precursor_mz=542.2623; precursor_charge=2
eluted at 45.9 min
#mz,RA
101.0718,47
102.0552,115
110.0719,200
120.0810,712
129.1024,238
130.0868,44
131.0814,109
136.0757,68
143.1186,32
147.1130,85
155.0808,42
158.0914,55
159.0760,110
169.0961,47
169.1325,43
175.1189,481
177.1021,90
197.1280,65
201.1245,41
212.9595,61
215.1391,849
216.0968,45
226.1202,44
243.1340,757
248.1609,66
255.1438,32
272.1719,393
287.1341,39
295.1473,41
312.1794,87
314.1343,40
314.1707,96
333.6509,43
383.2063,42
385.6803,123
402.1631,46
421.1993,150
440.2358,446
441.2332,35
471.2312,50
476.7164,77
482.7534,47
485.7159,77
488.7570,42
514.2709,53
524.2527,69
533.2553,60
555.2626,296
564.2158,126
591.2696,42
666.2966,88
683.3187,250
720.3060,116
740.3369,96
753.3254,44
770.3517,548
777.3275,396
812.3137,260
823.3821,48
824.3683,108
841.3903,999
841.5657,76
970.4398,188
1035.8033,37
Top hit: LEASQDGAHR 0.99
Formula: C43H70N16O17; Intensity explained: 65%; Cleavages seen: 8 of 9; From protein: Protein-cysteine N-palmitoyltransferase HHAT-like protein (Hhatl, Q9D1G3); Position in protein: 31-40; Species: Mus musculus; Cleavage: one end was not made by the enzyme; Order taken from the database: G7-A8
Fragment ions: y1 at 175.1189, y2 at 312.1794, y4 at 440.2358, y5 at 555.2626, y6 at 683.3187, y7 at 770.3517, y7(2+) at 385.6803, y8 at 841.3903, y8(2+) at 421.1993, y9 at 970.4398, y9(2+) at 485.7159, b2 at 243.1340, b3 at 314.1707, y1-NH3 at 158.0914, y2-NH3 at 295.1473, y6-NH3 at 666.2966, y6-NH3(2+) at 333.6509, y7-NH3 at 753.3254, y8-H2O at 823.3821, y8-NH3 at 824.3683, y9-H2O(2+) at 476.7164, a2 at 215.1391, precursor-H2O(2+) at 533.2553, AS-CO internal at 131.0814, AS internal at 159.0760, SQ internal at 216.0968, ASQ internal at 287.1341, ASQD internal at 402.1631, Imm-Q at 101.0718, Imm-E at 102.0552, Imm-H at 110.0719

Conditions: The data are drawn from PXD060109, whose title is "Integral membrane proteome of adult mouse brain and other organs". Source species: Mus musculus. Recorded for this sample: genotype: wild type; material: heart; extract: integral membrane fraction (carbonate-extracted); time: adult. Cleaved with trypsin.